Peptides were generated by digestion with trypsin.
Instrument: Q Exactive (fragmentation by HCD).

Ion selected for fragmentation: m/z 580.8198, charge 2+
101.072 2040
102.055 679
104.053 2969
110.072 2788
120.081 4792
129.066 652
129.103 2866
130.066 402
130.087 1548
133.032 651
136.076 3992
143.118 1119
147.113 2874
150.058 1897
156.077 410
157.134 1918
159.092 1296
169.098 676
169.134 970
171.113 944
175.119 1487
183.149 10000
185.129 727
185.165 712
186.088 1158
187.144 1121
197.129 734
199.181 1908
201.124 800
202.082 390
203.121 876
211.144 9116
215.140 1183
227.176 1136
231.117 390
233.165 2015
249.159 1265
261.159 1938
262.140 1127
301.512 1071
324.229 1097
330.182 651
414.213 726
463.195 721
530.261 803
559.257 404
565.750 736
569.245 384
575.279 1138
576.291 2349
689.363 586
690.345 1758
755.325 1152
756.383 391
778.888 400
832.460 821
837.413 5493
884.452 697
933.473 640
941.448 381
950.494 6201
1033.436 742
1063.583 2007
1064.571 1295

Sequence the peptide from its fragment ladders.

In neutral form, the 2+ precursor at m/z 580.8198 has a mass of 1159.625 Da.

y ladder from the C-terminus, baseline water + proton = 19.018:
y1 147.113: +128.095 = K
y2 262.140: +115.027 = D
y ion 690.345: +428.205 = residues left unassigned
y ion 837.413: +147.068 = F
y ion 950.494: +113.081 = L/I
y ion 1063.583: +113.089 = L/I
Spacing between the final y ion and MH+: 97.05 = P

b ions: N-terminus first, starting mass one proton (1.007):
b2 211.144: +210.137 = possibly L/I + P
b3 324.229: +113.085 = L/I

Result: PLLF<gap 428.205>DK, incomplete where a mass is shown. L is written for L/I.

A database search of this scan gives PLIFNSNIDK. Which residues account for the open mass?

- NSNI: calculated 428.202, observed 428.205
Peptide mass: 1159.624 Da (calculated).

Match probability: 0.99
Assignments: {"immonium F": 120.081, "y1-H2O": 129.103, "y1-NH3": 130.087, "y1": 147.113, "a2": 183.149, "int(LI-CO)": 199.181, "int(NS)": 202.082, "b2": 211.144, "int(LI)": 227.176, "int(IF-CO)": 233.165, "int(IF)": 261.159, "y2": 262.140, "b3": 324.229, "int(FNSN)": 463.195, "y6": 690.345, "y7": 837.413, "y8-NH3": 933.473, "y8": 950.494, "y9": 1063.583}